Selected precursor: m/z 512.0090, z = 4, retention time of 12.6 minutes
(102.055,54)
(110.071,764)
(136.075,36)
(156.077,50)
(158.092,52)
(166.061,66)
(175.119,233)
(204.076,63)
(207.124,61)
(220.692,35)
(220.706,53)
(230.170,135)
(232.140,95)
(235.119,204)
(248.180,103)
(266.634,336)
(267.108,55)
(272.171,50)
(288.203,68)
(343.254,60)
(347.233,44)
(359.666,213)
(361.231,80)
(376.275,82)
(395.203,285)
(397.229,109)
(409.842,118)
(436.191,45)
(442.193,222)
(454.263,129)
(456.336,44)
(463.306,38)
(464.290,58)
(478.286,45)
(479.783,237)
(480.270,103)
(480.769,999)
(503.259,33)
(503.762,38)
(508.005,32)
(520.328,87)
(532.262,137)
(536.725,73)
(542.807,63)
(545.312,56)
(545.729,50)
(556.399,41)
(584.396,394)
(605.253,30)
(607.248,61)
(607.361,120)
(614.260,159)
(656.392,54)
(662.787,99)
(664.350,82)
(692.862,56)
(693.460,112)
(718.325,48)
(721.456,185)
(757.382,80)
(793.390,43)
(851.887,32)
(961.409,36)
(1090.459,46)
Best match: (tmt)-ILGAHPHEQDGEHGYR (confidence 0.99)
Molecular formula: C86[13C]4H134N27[15N]O27 | Theoretical neutral mass: 2044.0078 Da | Mass error: -0.4 ppm | Intensity explained: 62% | Backbone bonds with an ion: 12 of 15 | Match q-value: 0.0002 | Protein match: 1,4-alpha-glucan branching enzyme GlgB (glgB, A0A6P1ZLC7) | Taxon: Oceanidesulfovibrio marinus | Measured neutral mass: 2044.007 Da | Residues the ladder does not order: G3-A4, Q9-D10, G14-Y15
Assigned peaks:
110.071  imm(H)
584.396  b4
266.634  y4 2+
395.203  y3
175.119  y1
442.193  y11 3+
359.666  y6 2+
235.119  HP internal
721.456  b5
614.260  y10 2+
532.262  y4
230.170  tag ion
409.842  y10 3+
693.460  a5
662.787  y11 2+
664.350  b10 2+
361.231  b5 2+
757.382  b12 2+
536.725  y9-H2O 2+
542.807  b8 2+
607.248  PHEQD internal
207.124  HP-CO internal
343.254  b1
692.862  b11 2+
267.108  HE internal
102.055  imm(E)
158.092  y1-NH3
545.729  y9 2+
718.325  y6
1090.459  y9
478.286  b7 2+
456.336  b2
556.399  a4
136.075  imm(Y)
961.409  y8
851.887  y15 2+
605.253  y10-H2O 2+

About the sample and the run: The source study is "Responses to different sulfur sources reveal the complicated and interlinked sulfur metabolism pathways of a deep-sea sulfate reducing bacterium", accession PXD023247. The sample was sourced from Oceanidesulfovibrio marinus. The sample: run type: fraction series; strain: CS1; material: cells. Protease: trypsin. Mass spectrometer Q Exactive Plus, fragmentation HCD.